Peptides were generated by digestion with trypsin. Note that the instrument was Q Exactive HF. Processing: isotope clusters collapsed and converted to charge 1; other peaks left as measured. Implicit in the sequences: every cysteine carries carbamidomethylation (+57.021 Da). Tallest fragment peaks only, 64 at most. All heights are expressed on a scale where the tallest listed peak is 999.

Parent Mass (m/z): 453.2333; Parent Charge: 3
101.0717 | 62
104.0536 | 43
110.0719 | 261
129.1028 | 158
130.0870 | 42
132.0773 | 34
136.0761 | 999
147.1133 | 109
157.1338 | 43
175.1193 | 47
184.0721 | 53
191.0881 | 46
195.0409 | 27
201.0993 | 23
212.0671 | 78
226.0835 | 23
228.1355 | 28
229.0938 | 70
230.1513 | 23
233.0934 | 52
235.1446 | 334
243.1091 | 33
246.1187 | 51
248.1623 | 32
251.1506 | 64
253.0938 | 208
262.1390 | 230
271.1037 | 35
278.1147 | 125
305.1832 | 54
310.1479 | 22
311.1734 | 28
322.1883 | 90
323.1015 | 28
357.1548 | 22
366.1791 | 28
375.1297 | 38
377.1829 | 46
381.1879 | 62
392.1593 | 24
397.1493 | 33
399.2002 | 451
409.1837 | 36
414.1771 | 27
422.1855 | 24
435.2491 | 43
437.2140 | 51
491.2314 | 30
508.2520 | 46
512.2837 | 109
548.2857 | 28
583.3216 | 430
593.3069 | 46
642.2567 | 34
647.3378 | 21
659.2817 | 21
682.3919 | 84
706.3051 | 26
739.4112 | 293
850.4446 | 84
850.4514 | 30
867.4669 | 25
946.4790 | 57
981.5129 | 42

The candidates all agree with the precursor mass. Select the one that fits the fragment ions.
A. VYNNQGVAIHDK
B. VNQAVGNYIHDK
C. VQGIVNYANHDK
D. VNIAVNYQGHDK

A, that is, VYNNQGVAIHDK. Count of matched b and y ions: 12 for A, 4 for B, 4 for C and 3 for D.

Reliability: very high
Peak identities: 147.1133 (y1), 262.1390 (y2), 399.2002 (y3), 512.2837 (y4), 583.3216 (y5), 682.3919 (y6), 739.4112 (y7), 867.4669 (y8), 981.5129 (y9), 548.2857 (y10²⁺), 377.1829 (b3), 491.2314 (b4), 129.1028 (y1-H2O), 130.0870 (y1-NH3), 381.1879 (y3-H2O), 850.4446 (y8-NH3), 659.2817 (b6-NH3), 235.1446 (a2), 201.0993 (int NN-CO), 228.1355 (int GVA), 229.0938 (int NN), 243.1091 (int NQ), 251.1506 (int IH), 253.0938 (int HD), 278.1147 (int YN), 322.1883 (int AIH), 357.1548 (int NNQ), 366.1791 (int IHD), 392.1593 (int YNN), 414.1771 (int NNQG), 437.2140 (int AIHD), 101.0717 (Q immonium), 110.0719 (H immonium), 136.0761 (Y immonium)